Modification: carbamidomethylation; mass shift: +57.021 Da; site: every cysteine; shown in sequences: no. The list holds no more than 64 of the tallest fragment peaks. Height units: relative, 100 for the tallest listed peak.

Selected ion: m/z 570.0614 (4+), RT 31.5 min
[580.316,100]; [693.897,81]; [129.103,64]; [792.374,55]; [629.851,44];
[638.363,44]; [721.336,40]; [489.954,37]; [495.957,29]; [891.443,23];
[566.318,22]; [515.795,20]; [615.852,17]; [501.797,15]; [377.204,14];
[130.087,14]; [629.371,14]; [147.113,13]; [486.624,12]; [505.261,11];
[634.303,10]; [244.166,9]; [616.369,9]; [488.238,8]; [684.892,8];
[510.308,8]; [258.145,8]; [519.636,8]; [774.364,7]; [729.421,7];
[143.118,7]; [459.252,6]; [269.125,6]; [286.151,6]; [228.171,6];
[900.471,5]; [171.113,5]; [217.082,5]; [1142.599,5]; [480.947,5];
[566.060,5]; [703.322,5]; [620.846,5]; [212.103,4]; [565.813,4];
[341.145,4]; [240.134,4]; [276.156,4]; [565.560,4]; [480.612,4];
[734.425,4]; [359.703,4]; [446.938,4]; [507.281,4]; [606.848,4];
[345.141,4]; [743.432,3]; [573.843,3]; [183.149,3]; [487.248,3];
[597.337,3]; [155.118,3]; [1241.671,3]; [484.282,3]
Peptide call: ERLYRAQLEVKVASEQTEK
Match probability: 0.99
Could also be: nothing close
Modified residues: none
Precursor mass error: +1.8 ppm
Share of listed intensity explained: 73%
Species: Homo sapiens
Order not fixed by the main ion series: E1-R2, L3-R5, A6-Q7
Ions assigned:
580.316: b(9)++
693.897: b(11)++
129.103: y(1)-H2O+
792.374: y(7)+
629.851: b(10)++
721.336: y(6)+
495.957: b(12)+++
891.443: y(8)+
515.795: b(8)++
377.204: y(3)+
130.087: y(1)-NH3+
147.113: y(1)+
505.261: y(4)+
634.303: y(5)+
488.238: y(4)-NH3+
684.892: b(11)-H2O++
258.145: y(2)-H2O+
519.636: b(13)+++
774.364: y(7)-H2O+
143.118: internal VA-CO
459.252: b(7)++
269.125: b(2)-NH3+
286.151: b(2)+
228.171: internal VK
900.471: b(7)-NH3+
171.113: internal VA
217.082: internal SE
1142.599: b(9)-NH3+
566.060: precursor-H2O++++ 13C2
703.322: y(6)-H2O+
620.846: b(10)-H2O++
565.813: precursor-H2O++++ 13C
276.156: y(2)+
565.560: precursor-H2O++++
734.425: b(12)-H2O++
359.703: b(5)++
507.281: b(8)-NH3++
345.141: internal SEQ
743.432: b(12)++
487.248: y(4)-H2O+
1241.671: b(10)-NH3+

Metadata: Organism: Homo sapiens. Protein cleavage by trypsin. Note that fragmentation was by HCD.